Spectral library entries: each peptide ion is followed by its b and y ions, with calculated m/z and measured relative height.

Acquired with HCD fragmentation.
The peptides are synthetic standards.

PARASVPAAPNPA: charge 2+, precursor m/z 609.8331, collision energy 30
    169.10 | 2 "b2"
    187.11 | 100 "y2"
    301.15 | 4 "y3"
    340.20 | 1 "b7++"
    375.72 | 4 "b8++"
    398.20 | 41 "y4"
    411.24 | 11 "b9++"
    459.76 | 6 "b10++"
    469.24 | 5 "y5"
    483.27 | 1 "b5"
    516.78 | 7 "b11++"
    565.31 | 2 "b12++"
    582.34 | 21 "b6"
    637.33 | 11 "y7"
    679.39 | 1 "b7"
    750.43 | 12 "b8"
    821.46 | 99 "b9"
    918.52 | 1 "b10"
    1032.56 | 57 "b11"

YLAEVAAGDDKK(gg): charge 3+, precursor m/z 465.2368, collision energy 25
    195.13 | 3 "y2++"
    277.15 | 30 "b2"
    310.16 | 10 "y4++"
    338.67 | 10 "y5++"
    348.19 | 9 "b3"
    374.19 | 20 "y6++"
    389.25 | 21 "y2"
    409.70 | 7 "y7++"
    459.24 | 15 "y8++"
    477.23 | 20 "b4"
    504.28 | 16 "y3"
    523.76 | 3 "y9++"
    559.28 | 18 "y10++"
    576.30 | 28 "b5"
    615.82 | 5 "y11++"
    619.30 | 32 "y4"
    647.34 | 26 "b6"
    676.33 | 100 "y5"
    718.38 | 2 "b7"
    747.36 | 73 "y6"
    818.40 | 47 "y7"
    917.47 | 13 "y8"
    1046.51 | 1 "y9"

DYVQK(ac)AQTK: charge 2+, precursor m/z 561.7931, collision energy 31
    147.11 | 17 "y1"
    248.16 | 21 "y2"
    279.10 | 100 "b2"
    373.21 | 14 "y6++"
    376.22 | 13 "y3"
    378.17 | 15 "b3"
    422.75 | 20 "y7++"
    447.26 | 44 "y4"
    506.22 | 3 "b4"
    617.36 | 73 "y5"
    676.33 | 3 "b5"
    745.42 | 88 "y6"
    844.49 | 74 "y7"

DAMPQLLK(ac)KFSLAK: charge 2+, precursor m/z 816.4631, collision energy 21
    147.11 | 4 "y1"
    187.07 | 2 "b2"
    218.15 | 5 "y2"
    318.11 | 3 "b3"
    418.27 | 3 "y4"
    565.33 | 3 "y5"
    656.31 | 3 "b6"
    657.91 | 100 "y11++"
    693.43 | 4 "y6"
    707.89 | 1 "b12++"
    723.43 | 15 "y12++"
    743.41 | 5 "b13++"
    758.95 | 23 "y13++"
    769.39 | 4 "b7"
    863.53 | 7 "y7"
    976.62 | 6 "y8"
    1089.70 | 3 "y9"
    1214.66 | 3 "b10"
    1314.81 | 15 "y11"
    1414.78 | 3 "b12"
    1485.81 | 2 "b13"

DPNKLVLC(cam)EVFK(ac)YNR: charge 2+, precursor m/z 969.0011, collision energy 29
    175.12 | 7 "y1"
    213.09 | 6 "b2"
    289.16 | 4 "y2"
    327.13 | 6 "b3"
    452.23 | 12 "y3"
    455.22 | 19 "b4"
    568.31 | 35 "b5"
    622.33 | 11 "y4"
    667.38 | 26 "b6"
    769.40 | 17 "y5"
    780.46 | 12 "b7"
    805.94 | 22 "y12++"
    862.96 | 14 "y13++"
    868.47 | 13 "y6"
    911.49 | 100 "y14++"
    940.49 | 1 "b8"
    997.51 | 19 "y7"
    1069.53 | 1 "b9"
    1157.54 | 57 "y8"
    1168.60 | 4 "b10"
    1270.62 | 92 "y9"
    1369.69 | 76 "y10"
    1482.78 | 49 "y11"
    1485.78 | 2 "b12"
    1610.87 | 4 "y12"
    1724.92 | 1 "y13"

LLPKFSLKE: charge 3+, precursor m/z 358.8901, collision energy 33
    148.06 | 54 "y1"
    227.18 | 22 "b2"
    276.16 | 100 "y2"
    376.22 | 14 "y6++"
    389.24 | 27 "y3"
    424.75 | 40 "y7++"
    476.27 | 64 "y4"
    623.34 | 77 "y5"
    751.43 | 61 "y6"
    848.49 | 9 "y7"

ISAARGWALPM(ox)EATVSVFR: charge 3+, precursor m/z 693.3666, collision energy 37
    175.12 | 23 "y1"
    201.12 | 9 "b2"
    322.19 | 8 "y2"
    343.20 | 2 "b4"
    407.22 | 4 "b8++"
    421.26 | 7 "y3"
    499.30 | 12 "b5"
    508.29 | 35 "y4"
    512.29 | 1 "b10++"
    556.32 | 4 "b6"
    576.79 | 20 "y10++"
    607.36 | 31 "y5"
    650.33 | 1 "b12++"
    708.40 | 61 "y6"
    742.40 | 15 "b7"
    779.44 | 57 "y7"
    813.44 | 100 "b8"
    908.48 | 73 "y8"
    926.52 | 90 "b9"
    939.49 | 2 "y17++"
    983.00 | 1 "y18++"
    1055.52 | 10 "y9"
    1152.57 | 8 "y10"
    1170.61 | 1 "b11"

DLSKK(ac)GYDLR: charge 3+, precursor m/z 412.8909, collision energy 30
    175.12 | 18 "y1"
    229.12 | 11 "b2"
    288.20 | 100 "y2"
    397.21 | 5 "y6++"
    403.23 | 18 "y3"
    444.25 | 1 "b4"
    461.26 | 16 "y7++"
    504.78 | 76 "y8++"
    566.29 | 11 "y4"
    623.31 | 51 "y5"
    793.42 | 65 "y6"

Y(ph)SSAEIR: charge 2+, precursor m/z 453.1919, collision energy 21
    175.12 | 11 "y1"
    288.16 | 2 "y5++"
    288.20 | 21 "y2"
    331.07 | 32 "b2"
    331.68 | 2 "y6++"
    417.25 | 29 "y3"
    418.10 | 12 "b3"
    488.28 | 34 "y4"
    489.14 | 2 "b4"
    575.31 | 100 "y5"
    618.18 | 6 "b5"
    662.35 | 20 "y6"
    731.26 | 2 "b6"

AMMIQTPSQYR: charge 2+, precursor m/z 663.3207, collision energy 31
    175.12 | 10 "y1"
    203.08 | 61 "b2"
    325.67 | 5 "y5++"
    334.13 | 50 "b3"
    338.18 | 6 "y2"
    440.22 | 2 "y7++"
    447.21 | 6 "b4"
    466.24 | 2 "y3"
    553.27 | 7 "y4"
    650.33 | 82 "y5"
    676.32 | 2 "b6"
    751.37 | 66 "y6"
    879.43 | 100 "y7"
    992.52 | 38 "y8"
    1123.56 | 23 "y9"

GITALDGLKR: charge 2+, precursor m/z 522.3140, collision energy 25
    171.11 | 20 "b2"
    175.12 | 7 "y1"
    272.16 | 15 "b3"
    303.21 | 4 "y2"
    343.20 | 12 "b4"
    351.22 | 5 "y6++"
    386.74 | 18 "y7++"
    437.26 | 100 "y8++"
    456.28 | 6 "b5"
    473.32 | 25 "y4"
    493.80 | 3 "y9++"
    571.31 | 6 "b6"
    588.35 | 39 "y5"
    628.33 | 1 "b7"
    701.43 | 32 "y6"
    741.41 | 2 "b8"
    772.47 | 28 "y7"
    873.52 | 47 "y8"

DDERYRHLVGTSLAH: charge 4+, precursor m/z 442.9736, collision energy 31
    156.08 | 80 "y1"
    214.12 | 3 "y4++"
    227.11 | 38 "y2"
    231.06 | 1 "b2"
    264.64 | 2 "y5++"
    324.81 | 9 "b7+++"
    340.20 | 14 "y3"
    362.51 | 3 "b8+++"
    395.53 | 2 "b9+++"
    414.54 | 2 "b10+++"
    418.19 | 10 "b6++"
    427.23 | 32 "y4"
    486.72 | 100 "b7++"
    513.61 | 1 "y13+++"
    528.28 | 6 "y5"
    543.26 | 84 "b8++"
    551.95 | 1 "y14+++"
    585.30 | 28 "y6"
    592.79 | 16 "b9++"
    621.30 | 26 "b10++"
    671.83 | 3 "b11++"
    684.37 | 1 "y7"
    715.34 | 5 "b12++"
    771.89 | 1 "b13++"
    835.37 | 5 "b6"

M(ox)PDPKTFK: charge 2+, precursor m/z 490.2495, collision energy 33
    147.11 | 54 "y1"
    245.10 | 19 "b2"
    294.18 | 20 "y2"
    310.69 | 12 "y5++"
    360.12 | 20 "b3"
    395.23 | 25 "y3"
    416.73 | 17 "y7++"
    523.32 | 6 "y4"
    620.38 | 100 "y5"
    735.40 | 17 "y6"
    832.46 | 22 "y7"

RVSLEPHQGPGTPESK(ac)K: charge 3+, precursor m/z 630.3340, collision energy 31
    147.11 | 3 "y1"
    317.22 | 3 "y2"
    404.25 | 5 "y3"
    410.23 | 13 "b7++"
    443.24 | 3 "y8++"
    456.29 | 2 "b4"
    474.26 | 17 "b8++"
    502.77 | 12 "b9++"
    535.78 | 1 "y10++"
    579.80 | 3 "b11++"
    585.34 | 35 "b5"
    604.31 | 3 "y11++"
    630.35 | 100 "y5"
    652.83 | 17 "y12++"
    682.39 | 6 "b6"
    731.39 | 1 "y6"
    743.38 | 5 "b14++"
    786.89 | 3 "b15++"
    788.41 | 2 "y7"
    819.45 | 13 "b7"
    871.94 | 2 "b16++"
    885.47 | 10 "y8"
    942.49 | 20 "y9"
    947.51 | 2 "b8"
    1004.53 | 2 "b9"
    1070.55 | 4 "y10"
    1259.65 | 1 "b12"